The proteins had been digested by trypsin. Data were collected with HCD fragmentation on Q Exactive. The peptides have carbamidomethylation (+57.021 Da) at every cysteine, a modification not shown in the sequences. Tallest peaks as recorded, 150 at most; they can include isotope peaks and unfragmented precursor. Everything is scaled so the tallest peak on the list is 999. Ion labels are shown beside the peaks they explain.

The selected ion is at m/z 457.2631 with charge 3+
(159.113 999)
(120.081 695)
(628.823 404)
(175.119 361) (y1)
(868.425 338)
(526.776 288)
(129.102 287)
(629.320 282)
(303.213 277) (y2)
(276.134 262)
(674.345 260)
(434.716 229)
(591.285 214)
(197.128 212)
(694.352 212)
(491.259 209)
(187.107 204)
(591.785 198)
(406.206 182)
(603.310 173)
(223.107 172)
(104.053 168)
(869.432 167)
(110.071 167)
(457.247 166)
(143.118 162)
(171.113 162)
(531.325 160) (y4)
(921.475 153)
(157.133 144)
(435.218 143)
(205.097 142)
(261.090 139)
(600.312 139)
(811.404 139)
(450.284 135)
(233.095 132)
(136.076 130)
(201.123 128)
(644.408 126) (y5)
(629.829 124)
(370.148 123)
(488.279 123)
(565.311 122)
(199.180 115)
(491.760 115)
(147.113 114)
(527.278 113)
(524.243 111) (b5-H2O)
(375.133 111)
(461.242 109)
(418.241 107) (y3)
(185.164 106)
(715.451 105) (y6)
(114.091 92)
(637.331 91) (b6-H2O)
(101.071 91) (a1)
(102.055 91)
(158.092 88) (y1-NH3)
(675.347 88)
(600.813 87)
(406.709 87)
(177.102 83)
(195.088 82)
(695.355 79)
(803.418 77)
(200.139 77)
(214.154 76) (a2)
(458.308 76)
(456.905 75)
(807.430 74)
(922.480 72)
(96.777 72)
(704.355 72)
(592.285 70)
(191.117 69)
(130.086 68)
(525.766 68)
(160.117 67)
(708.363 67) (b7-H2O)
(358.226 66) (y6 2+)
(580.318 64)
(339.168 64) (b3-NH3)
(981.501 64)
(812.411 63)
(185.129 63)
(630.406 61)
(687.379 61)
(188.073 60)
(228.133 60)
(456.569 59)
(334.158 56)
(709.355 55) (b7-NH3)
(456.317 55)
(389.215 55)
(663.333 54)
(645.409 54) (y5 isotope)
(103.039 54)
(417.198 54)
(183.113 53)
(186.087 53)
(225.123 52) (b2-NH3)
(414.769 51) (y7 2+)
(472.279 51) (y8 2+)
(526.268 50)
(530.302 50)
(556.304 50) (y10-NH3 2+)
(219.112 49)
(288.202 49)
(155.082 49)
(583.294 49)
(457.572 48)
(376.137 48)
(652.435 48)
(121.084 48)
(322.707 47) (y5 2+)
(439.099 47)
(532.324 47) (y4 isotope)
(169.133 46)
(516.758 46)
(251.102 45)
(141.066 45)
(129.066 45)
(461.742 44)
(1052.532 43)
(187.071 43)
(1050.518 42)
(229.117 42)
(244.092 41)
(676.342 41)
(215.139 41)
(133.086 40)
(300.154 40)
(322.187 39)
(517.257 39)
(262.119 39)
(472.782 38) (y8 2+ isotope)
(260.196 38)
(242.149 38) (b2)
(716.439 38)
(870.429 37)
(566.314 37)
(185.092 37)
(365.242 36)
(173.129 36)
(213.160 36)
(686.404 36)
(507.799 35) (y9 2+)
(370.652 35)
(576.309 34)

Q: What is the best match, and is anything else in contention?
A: QLNADLAIIDKR
Confidence: very high, 99%
Other candidates: nothing close
Likely also present: IGFAIGHADVVDR/3 at m/z 457.25, with 171.113 (b2), 389.215 (b4), 488.279 (y4), 603.310 (y5), 674.345 (y6), 811.404 (y7), 868.425 (y8)